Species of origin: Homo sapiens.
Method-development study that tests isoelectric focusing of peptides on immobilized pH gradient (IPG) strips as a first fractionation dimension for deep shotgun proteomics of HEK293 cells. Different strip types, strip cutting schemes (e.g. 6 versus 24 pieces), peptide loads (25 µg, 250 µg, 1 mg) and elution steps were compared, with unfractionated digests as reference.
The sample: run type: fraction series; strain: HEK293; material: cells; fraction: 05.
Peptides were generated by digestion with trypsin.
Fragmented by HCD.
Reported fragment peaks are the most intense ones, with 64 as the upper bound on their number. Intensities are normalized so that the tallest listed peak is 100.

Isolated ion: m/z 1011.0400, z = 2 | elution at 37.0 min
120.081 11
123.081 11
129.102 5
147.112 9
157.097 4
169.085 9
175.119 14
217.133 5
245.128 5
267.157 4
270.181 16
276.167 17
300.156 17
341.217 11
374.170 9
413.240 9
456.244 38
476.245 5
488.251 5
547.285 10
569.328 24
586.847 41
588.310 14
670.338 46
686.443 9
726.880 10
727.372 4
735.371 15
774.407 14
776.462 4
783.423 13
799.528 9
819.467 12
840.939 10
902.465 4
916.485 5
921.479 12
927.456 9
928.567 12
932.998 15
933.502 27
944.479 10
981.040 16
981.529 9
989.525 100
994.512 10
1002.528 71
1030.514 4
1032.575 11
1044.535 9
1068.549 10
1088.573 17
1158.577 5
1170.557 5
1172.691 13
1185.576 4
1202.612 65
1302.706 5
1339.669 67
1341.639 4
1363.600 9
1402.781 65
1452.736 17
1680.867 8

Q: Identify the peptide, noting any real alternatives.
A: [+43.0058]-LLADLLHNVSQNIAAETR
Posterior probability: 99%

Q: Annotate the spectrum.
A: 129.102 -> a1, 157.097 -> b1, 175.119 -> y1, 270.181 -> b2, 276.167 -> y2, 300.156 -> internal LAD, 341.217 -> b3, 413.240 -> internal LADL, 456.244 -> b4, 476.245 -> y4, 547.285 -> y5, 569.328 -> b5, 670.338 -> y12++, 726.880 -> y13++, 774.407 -> y7, 783.423 -> y14++, 819.467 -> b7, 840.939 -> y15++, 902.465 -> y8, 916.485 -> b8-NH3, 932.998 -> y17++, 933.502 -> b8, 1002.528 -> precursor-NH3++, 1032.575 -> b9, 1088.573 -> y10, 1185.576 -> y11-NH3, 1202.612 -> y11, 1339.669 -> y12, 1452.736 -> y13, 1680.867 -> y15